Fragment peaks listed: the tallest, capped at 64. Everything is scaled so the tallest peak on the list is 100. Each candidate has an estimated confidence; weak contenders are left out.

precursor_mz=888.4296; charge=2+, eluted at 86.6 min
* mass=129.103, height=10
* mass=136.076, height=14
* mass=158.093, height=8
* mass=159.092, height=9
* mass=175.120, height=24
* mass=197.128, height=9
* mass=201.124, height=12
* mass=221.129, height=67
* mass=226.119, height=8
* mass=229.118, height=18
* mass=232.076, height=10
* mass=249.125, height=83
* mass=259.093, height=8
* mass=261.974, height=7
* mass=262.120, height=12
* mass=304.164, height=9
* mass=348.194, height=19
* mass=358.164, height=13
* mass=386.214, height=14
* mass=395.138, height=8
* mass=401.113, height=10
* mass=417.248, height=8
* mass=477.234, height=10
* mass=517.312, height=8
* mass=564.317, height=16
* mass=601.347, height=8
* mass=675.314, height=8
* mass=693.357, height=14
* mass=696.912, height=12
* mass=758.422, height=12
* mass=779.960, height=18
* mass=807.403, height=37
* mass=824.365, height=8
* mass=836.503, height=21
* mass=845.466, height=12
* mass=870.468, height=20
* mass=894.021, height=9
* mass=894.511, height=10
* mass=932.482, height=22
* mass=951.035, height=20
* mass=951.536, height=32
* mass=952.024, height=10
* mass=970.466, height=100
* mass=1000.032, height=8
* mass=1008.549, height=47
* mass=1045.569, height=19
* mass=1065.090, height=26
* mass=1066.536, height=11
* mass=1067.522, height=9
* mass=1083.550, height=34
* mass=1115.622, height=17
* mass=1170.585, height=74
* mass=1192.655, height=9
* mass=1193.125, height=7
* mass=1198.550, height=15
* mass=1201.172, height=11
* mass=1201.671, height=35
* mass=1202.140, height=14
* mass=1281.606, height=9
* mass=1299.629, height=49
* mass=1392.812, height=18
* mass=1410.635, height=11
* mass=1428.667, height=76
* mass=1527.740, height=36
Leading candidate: TFVEESIYNEFLER (very high)
Calculated monoisotopic mass: 1774.8414 Da | Precursor error: +1.8 ppm | Cleavages seen: 12 of 13 | Protein: Aldehyde dehydrogenase X, mitochondrial (ALDH1B1, P30837) | Residues: 325-338 | Observed mass: 1774.845 Da | Order not shown by the fragments: T1-F2
Identified fragments:
* mass=129.103, height=10 (unknown)
* mass=136.076, height=14 (imm(Y))
* mass=158.093, height=8 (y_1-NH3)
* mass=159.092, height=9 (unknown)
* mass=175.120, height=24 (y_1)
* mass=197.128, height=9 (unknown)
* mass=201.124, height=12 (internal SI)
* mass=221.129, height=67 (a_2)
* mass=226.119, height=8 (unknown)
* mass=229.118, height=18 (internal VE)
* mass=232.076, height=10 (unknown)
* mass=249.125, height=83 (b_2)
* mass=259.093, height=8 (internal EE)
* mass=261.974, height=7 (unknown)
* mass=262.120, height=12 (unknown)
* mass=304.164, height=9 (y_2)
* mass=348.194, height=19 (b_3)
* mass=358.164, height=13 (internal VEE)
* mass=386.214, height=14 (unknown)
* mass=395.138, height=8 (unknown)
* mass=401.113, height=10 (unknown)
* mass=417.248, height=8 (y_3)
* mass=477.234, height=10 (b_4)
* mass=517.312, height=8 (unknown)
* mass=564.317, height=16 (y_4)
* mass=601.347, height=8 (unknown)
* mass=675.314, height=8 (unknown)
* mass=693.357, height=14 (y_5)
* mass=696.912, height=12 (unknown)
* mass=758.422, height=12 (unknown)
* mass=779.960, height=18 (unknown)
* mass=807.403, height=37 (y_6)
* mass=824.365, height=8 (unknown)
* mass=836.503, height=21 (unknown)
* mass=845.466, height=12 (unknown)
* mass=870.468, height=20 (unknown)
* mass=894.021, height=9 (unknown)
* mass=894.511, height=10 (unknown)
* mass=932.482, height=22 (unknown)
* mass=951.035, height=20 (unknown)
* mass=951.536, height=32 (unknown)
* mass=952.024, height=10 (unknown)
* mass=970.466, height=100 (y_7)
* mass=1000.032, height=8 (unknown)
* mass=1008.549, height=47 (unknown)
* mass=1045.569, height=19 (unknown)
* mass=1065.090, height=26 (unknown)
* mass=1066.536, height=11 (y_8-NH3)
* mass=1067.522, height=9 (unknown)
* mass=1083.550, height=34 (y_8)
* mass=1115.622, height=17 (unknown)
* mass=1170.585, height=74 (y_9)
* mass=1192.655, height=9 (unknown)
* mass=1193.125, height=7 (unknown)
* mass=1198.550, height=15 (unknown)
* mass=1201.172, height=11 (unknown)
* mass=1201.671, height=35 (unknown)
* mass=1202.140, height=14 (unknown)
* mass=1281.606, height=9 (y_10-H2O)
* mass=1299.629, height=49 (y_10)
* mass=1392.812, height=18 (unknown)
* mass=1410.635, height=11 (unknown)
* mass=1428.667, height=76 (y_11)
* mass=1527.740, height=36 (y_12)

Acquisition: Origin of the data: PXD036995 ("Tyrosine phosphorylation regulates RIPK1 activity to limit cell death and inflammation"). Sample from Homo sapiens. Recorded for this sample: strain: HEK293T; material: cells; genotype: overexpression of Flag-tagged human RIPK1; treatment: anti-Flag pull-down of Flag-RIPK1; extract: anti-Flag immunoprecipitate, in-gel tryptic digest. Digestion enzyme: trypsin. Spectra were recorded on Orbitrap Fusion using HCD fragmentation.